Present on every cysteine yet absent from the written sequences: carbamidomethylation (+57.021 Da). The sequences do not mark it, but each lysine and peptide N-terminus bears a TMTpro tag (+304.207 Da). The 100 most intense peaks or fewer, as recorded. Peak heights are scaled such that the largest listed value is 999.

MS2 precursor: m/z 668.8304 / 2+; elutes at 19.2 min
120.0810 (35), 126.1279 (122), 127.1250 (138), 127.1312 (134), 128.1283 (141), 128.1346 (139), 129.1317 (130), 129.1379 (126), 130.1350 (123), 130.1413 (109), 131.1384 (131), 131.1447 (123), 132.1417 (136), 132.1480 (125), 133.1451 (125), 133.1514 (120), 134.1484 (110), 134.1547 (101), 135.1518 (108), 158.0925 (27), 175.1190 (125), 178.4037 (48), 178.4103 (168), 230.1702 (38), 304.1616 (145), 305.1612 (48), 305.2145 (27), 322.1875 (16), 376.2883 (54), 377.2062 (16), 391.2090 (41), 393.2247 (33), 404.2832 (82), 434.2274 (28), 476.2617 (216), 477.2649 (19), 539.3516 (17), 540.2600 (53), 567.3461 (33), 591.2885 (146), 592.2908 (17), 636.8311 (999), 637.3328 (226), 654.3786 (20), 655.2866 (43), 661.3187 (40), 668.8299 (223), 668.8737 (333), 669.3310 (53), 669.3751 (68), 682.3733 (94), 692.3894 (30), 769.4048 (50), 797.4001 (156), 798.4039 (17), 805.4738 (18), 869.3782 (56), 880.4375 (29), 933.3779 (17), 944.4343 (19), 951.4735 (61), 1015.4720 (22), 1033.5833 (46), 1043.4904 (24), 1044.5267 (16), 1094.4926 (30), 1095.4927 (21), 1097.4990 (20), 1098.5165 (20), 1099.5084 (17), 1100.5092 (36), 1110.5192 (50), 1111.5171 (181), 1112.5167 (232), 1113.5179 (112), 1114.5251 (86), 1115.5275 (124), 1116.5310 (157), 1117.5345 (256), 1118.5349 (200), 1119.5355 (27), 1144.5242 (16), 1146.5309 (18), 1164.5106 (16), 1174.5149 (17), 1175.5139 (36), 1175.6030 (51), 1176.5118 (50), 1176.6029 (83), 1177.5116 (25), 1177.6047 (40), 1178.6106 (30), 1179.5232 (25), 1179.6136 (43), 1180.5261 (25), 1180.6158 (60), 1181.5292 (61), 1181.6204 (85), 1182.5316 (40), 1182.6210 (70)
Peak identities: {"175.12": "y1 +R", "322.19": "y2 +F", "393.22": "y3 +A", "540.26": "y4 +M[Oxidation]", "655.29": "y5 +D", "933.38": "y7 +YD", "404.28": "b1 +V", "567.35": "b2 +Y", "682.37": "b3 +D", "797.40": "b4 +D", "944.43": "b5 +M[Oxidation]", "1015.47": "b6 +A", "158.09": "y1-17", "305.16": "y2-17", "476.26": "y4-64", "591.29": "y5-64", "869.38": "y7-64", "880.44": "b5-64", "951.47": "b6-64", "1144.52": "b7-18", "376.29": "a1", "539.35": "a2", "654.38": "a3", "769.40": "a4", "636.83": "precursor-64^2", "668.83": "precursor^2", "120.08": "imm(F)", "305.21": "cleaved tag", "126.13": "reporter", "127.13": "reporter", "127.13": "reporter", "128.13": "reporter", "128.13": "reporter", "129.13": "reporter", "129.14": "reporter", "130.14": "reporter", "130.14": "reporter", "131.14": "reporter", "131.14": "reporter", "132.14": "reporter", "132.15": "reporter", "133.15": "reporter", "133.15": "reporter", "134.15": "reporter", "134.15": "reporter", "135.15": "reporter", "477.26": "y4-64+i", "592.29": "y5-64+i", "637.33": "precursor-64^2+i", "669.33": "precursor^2+i", "798.40": "b4+i"}
Leading candidate: VYDDM[Oxidation]AFR, very strong, 99%
Modifications: oxidation on M5; Calculated monoisotopic mass: 1335.6454 Da; Explained intensity: 61%; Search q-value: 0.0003; Taxon: Homo sapiens; Order not shown by the fragments: none

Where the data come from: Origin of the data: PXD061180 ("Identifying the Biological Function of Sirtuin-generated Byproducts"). The sample was taken from Homo sapiens. Sample conditions: strain: HCT116; material: cell lysate; extract: soluble fraction after 48-58 °C heat gradient; multiplexed treatments: water control, O-acetyl-ADP-ribose, ADP-ribose, nicotinamide, NAD, AMP (1 mM each). Digestion protease: trypsin. For these measurements the instrument was Orbitrap Fusion Lumos and fragmentation was done by HCD.